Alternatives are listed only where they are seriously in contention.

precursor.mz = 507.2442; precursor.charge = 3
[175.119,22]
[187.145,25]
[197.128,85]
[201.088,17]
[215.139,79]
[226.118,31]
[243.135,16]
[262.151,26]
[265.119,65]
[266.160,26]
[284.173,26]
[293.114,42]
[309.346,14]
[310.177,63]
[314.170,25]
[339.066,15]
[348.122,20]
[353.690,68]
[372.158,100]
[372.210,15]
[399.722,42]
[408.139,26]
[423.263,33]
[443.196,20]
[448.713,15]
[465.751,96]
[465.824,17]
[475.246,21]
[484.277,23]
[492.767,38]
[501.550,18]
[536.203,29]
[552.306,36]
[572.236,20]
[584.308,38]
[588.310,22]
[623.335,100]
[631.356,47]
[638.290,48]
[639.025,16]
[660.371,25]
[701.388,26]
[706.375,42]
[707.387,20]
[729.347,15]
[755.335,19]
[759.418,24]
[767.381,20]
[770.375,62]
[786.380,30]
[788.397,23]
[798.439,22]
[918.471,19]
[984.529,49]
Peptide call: YEDQPQQFSIHK
Est. probability: 0.99
PTMs: none; Elemental formula: C68H98N18O22; Calculated mass: 1518.7103 Da; Error: +0.3 ppm; Share of listed intensity explained: 20%; Bonds covered: 6 of 11; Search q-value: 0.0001; Protein match: Stabilin-1 (Stab1, Q8R4Y4); Location: 467-478; Neutral mass: 1518.711 Da; Residues the ladder does not order: Y1-E2, P5-Q6, F8-I10, H11-K12
Ions assigned:
mz,ion
265.12,a2
984.53,y8
631.36,y5
293.11,b2
492.77,y8^2
536.20,b4
408.14,b3
266.16,y2-H2O
284.17,y2
759.42,y6

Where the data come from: This sample is of Mus musculus origin. The proteins underwent trypsin digestion. Instrument = Orbitrap Exploris 480; fragmentation = HCD.